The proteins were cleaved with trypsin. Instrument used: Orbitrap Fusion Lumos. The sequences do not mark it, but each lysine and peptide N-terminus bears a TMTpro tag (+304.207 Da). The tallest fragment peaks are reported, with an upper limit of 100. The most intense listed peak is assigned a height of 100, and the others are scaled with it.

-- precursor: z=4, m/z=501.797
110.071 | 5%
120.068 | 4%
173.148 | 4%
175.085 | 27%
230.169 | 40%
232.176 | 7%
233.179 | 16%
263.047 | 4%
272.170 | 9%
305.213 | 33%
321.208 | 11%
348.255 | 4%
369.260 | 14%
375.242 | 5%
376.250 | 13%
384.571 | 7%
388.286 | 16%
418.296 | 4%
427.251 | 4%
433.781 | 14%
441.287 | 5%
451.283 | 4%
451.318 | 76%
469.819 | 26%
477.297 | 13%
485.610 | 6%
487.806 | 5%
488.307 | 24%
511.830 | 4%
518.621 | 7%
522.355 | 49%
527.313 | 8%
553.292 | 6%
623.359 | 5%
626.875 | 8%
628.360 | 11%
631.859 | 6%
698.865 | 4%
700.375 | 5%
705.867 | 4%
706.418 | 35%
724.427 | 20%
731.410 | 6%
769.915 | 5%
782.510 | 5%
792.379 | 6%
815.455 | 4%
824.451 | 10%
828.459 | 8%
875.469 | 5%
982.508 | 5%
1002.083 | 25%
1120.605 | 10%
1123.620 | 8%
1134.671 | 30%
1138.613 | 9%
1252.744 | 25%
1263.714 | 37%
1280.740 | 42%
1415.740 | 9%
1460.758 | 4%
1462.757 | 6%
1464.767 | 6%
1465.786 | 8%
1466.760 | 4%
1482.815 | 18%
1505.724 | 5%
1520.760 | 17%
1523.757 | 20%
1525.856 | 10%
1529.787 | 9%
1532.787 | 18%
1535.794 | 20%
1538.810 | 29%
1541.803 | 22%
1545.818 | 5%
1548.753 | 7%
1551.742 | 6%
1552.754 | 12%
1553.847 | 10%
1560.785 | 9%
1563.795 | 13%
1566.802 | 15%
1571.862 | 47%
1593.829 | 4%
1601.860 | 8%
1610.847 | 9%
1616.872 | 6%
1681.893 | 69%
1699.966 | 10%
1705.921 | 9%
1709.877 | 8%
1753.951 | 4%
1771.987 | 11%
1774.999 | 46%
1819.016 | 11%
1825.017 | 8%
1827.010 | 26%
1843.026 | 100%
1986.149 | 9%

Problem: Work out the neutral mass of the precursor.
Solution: 2003.159 Da, calculated as (m/z − 1.00728) × 4.

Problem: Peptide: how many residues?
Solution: Peptide length = 8 residues.

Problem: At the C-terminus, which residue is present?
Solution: K, that is, lysine.

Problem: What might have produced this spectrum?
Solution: KEREEW(+15.99)AK 90%

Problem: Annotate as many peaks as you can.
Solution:
  451.318 y(1) +K
  522.355 y(2) +A
  724.427 y(3) +W(+15.99)
  982.508 y(5) +EE
  1138.613 y(6) +R
  369.260 b(1)(2+) +K
  433.781 b(2)(2+) +E
  511.830 b(3)(2+) +R
  384.571 b(4)(3+) +E
  1280.740 b(5) +E
  1482.815 b(6) +W(+15.99)
  1553.847 b(7) +A
  518.621 b(7)(3+)
  706.418 y(3)-H2O
  1120.605 y(6)-H2O
  1134.671 b(4)-NH3
  1263.714 b(5)-NH3
  1465.786 b(6)-NH3
  1252.744 a(5)
  1525.856 a(7)
  305.213 cleaved tag